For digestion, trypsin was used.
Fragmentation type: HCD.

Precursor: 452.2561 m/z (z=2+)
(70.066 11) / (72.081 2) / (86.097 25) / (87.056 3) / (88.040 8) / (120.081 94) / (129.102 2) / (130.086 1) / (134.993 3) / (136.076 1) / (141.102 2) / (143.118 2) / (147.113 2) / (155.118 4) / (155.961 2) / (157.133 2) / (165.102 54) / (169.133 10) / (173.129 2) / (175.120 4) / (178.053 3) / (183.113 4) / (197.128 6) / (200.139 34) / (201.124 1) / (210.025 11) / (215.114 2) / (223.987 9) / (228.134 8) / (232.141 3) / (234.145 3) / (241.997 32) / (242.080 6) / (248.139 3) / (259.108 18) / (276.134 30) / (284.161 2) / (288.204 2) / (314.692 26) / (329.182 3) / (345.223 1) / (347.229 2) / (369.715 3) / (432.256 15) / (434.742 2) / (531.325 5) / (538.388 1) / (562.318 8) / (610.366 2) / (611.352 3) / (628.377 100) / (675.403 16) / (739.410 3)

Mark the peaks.
y1 175.120, y2 232.141, y3 345.223, y4 432.256, y5 531.325, y6 628.377, y6(2+) 314.692, b2 276.134, y2-17 215.114, y6-18 610.366, y6-17 611.352, y7-17 739.410, y7-18(2+) 369.715, b2-17 259.108, a2 248.139, internal PV-28 169.133, internal SI-28 173.129, internal SI-18 183.113, internal PV 197.128, internal SI 201.124, internal PVS 284.161, Imm-P 70.066, Imm-V 72.081, Imm-L/I 86.097, Imm-F 120.081

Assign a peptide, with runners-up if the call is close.
  FQPVSIGR, confident, 99%

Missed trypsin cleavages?
No missed sites.